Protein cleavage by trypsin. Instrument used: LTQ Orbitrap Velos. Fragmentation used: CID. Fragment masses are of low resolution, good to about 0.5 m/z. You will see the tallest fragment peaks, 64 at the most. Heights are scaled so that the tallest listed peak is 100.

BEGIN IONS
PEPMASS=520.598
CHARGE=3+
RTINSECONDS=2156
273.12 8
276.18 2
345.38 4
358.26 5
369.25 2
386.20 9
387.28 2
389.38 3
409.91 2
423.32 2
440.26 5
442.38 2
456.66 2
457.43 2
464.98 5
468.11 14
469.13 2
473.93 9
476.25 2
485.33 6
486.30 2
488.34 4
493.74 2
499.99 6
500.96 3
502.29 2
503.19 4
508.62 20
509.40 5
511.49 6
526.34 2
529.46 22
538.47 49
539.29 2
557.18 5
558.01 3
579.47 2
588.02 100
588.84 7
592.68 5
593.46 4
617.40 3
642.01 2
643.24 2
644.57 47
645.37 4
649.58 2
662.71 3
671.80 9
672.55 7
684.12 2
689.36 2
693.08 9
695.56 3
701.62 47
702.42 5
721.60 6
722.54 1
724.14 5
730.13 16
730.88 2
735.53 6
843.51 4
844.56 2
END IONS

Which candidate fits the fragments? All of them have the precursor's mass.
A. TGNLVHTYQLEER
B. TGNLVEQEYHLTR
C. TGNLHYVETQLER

Candidate B. b and y ion matches: 9 for A, 17 for B and 9 for C.

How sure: 99%
Matched peaks:
m/z 588.02: y9 2+
m/z 538.47: y8 2+
m/z 701.62: y11 2+
m/z 644.57: y10 2+
m/z 529.46: y8-H2O 2+
m/z 508.62: b9-H2O 2+
m/z 730.13: y12 2+
m/z 468.11: y11 3+ or b5-NH3
m/z 473.93: y7 2+
m/z 386.20: b4
m/z 273.12: b3
m/z 485.33: b5
m/z 389.38: y3
m/z 689.36: y5
m/z 526.34: y4
m/z 387.28: b4 M+1
m/z 486.30: b5 M+1